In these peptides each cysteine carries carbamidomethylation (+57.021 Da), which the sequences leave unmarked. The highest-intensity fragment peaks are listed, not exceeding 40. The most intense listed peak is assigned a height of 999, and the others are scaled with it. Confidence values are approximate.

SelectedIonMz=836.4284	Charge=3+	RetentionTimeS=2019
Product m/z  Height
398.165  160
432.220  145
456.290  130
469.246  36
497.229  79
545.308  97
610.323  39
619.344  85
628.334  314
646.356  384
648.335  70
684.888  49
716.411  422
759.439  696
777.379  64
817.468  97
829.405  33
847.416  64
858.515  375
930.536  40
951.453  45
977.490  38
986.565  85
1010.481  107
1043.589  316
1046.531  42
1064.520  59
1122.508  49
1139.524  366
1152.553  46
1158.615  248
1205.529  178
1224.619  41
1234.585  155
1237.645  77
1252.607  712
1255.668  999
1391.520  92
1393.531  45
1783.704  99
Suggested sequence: TSSSIEKNYELPDGQVITIGAER
P(correct): 99%
Modified residues: none
Calculated monoisotopic mass: 2506.2551 Da
Error: +3.3 ppm
Residues whose order the peaks leave open: T1-N8, G20-R23
Fragment annotation:
432.220,y4
497.229,b9-NH3^2+
545.308,y5
610.323,internal PDGQVI
628.334,y12^2+
646.356,y6
684.888,y13^2+
759.439,y7
829.405,b8-H2O
847.416,b8
858.515,y8
986.565,y9
1010.481,b9
1043.589,y10
1122.508,b10-NH3
1139.524,b10
1158.615,y11
1224.619,a11
1234.585,b11-H2O
1237.645,y12-H2O
1252.607,b11
1255.668,y12

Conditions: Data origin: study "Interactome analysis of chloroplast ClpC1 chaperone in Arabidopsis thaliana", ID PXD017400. The biological source of the sample is Arabidopsis thaliana. Cleaved with trypsin. The mass spectrometer used for acquisition was Q Exactive.